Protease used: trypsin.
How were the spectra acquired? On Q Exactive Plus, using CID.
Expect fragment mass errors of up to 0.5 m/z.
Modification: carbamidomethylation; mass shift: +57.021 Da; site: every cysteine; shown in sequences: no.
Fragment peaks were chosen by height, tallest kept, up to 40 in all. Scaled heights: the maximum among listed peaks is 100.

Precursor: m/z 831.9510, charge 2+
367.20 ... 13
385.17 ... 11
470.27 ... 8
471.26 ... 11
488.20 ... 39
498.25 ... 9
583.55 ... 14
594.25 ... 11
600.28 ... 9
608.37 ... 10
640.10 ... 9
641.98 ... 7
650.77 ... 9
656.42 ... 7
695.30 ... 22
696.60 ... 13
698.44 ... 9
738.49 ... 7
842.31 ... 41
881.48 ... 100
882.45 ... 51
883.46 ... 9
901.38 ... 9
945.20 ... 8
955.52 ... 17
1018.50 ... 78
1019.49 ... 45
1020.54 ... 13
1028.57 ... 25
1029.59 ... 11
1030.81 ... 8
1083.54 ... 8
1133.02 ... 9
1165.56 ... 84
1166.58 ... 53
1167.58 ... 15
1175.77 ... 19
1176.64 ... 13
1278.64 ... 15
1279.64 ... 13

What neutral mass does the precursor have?
Evaluating 2 × (m/z − 1.00728) gives 1661.887 Da.

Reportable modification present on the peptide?
No, none to report.

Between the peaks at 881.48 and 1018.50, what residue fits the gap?
Gap of 137.02 observed, consistent with residue mass 137.06 for histidine (H).

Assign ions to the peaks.
367.20 b4-H2O | 385.17 b4 | 470.27 a5 | 471.26 y4-NH3 | 488.20 y4 | 498.25 b5 | 583.55 y9²⁺ | 640.10 y10²⁺ | 696.60 y11²⁺ | 881.48 y7 | 882.45 y7 isotope | 1018.50 y8 | 1019.49 y8 isotope | 1028.57 b9 | 1029.59 b9 isotope | 1165.56 y9 | 1166.58 y9 isotope | 1175.77 b10 | 1176.64 b10 isotope | 1278.64 y10 | 1279.64 y10 isotope

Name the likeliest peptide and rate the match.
{"AVTLIFHVFFPSER": "99%"}

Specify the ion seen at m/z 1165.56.
The peak at m/z 1165.56 is the ion y9, which here means the last 9 residues (FHVFFPSER), charge 1+.

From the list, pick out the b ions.
b4, b5, b9 and b10.

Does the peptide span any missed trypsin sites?
No, none.

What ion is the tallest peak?
The signal at m/z 881.48 is annotated y7: the last 7 residues (VFFPSER), charge 1+.